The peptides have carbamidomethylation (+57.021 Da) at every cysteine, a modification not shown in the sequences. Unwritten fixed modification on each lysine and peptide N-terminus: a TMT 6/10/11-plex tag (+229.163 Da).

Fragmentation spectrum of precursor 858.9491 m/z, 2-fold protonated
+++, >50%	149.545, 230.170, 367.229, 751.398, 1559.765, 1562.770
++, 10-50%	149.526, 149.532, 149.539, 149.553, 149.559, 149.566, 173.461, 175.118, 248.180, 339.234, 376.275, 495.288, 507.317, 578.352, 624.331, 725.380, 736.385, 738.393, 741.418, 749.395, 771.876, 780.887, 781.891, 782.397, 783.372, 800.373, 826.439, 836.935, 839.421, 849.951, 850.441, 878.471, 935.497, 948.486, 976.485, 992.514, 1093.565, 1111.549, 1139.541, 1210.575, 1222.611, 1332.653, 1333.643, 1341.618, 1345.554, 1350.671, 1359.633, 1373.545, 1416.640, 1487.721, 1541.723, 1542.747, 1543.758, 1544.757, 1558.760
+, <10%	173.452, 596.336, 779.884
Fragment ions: cleaved tag 230.170, b1 367.229, y3 578.352, precursor-NH3²⁺ 850.441, y1 376.275, b3 624.331, y9 1222.611, y10 1350.671, y8 1093.565, y2 507.317, b7 976.485, y7 992.514, y4 741.418, b8 1139.541, y10-NH3 1333.643, b2 495.288, precursor-H2O²⁺ 849.951, b10 1341.618, b9 1210.575, b6 839.421, y5 878.471, b5 782.397, a1 339.234, y6 935.497, a7 948.486, b4 725.380, a8 1111.549, y10-H2O 1332.653, a3 596.336
Sequences that fit: {"HQETGGHYAMK": "99%"}
Chemical formula: C69[13C]8H119N19[15N]2O21S; Precursor error: +1.0 ppm; Matched intensity: 48%; Backbone bonds with an ion: 10 of 10; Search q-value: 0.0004; Species: Homo sapiens; Neutral mass: 1715.884 Da

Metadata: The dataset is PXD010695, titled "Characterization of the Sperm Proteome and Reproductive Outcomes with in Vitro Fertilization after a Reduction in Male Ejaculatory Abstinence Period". The sample analysed here came from Homo sapiens. Sample details: material: sperm from semen; clinical group: normal. Digestion enzyme: trypsin. Mass spectrometer: Orbitrap Fusion. Fragmentation method: HCD.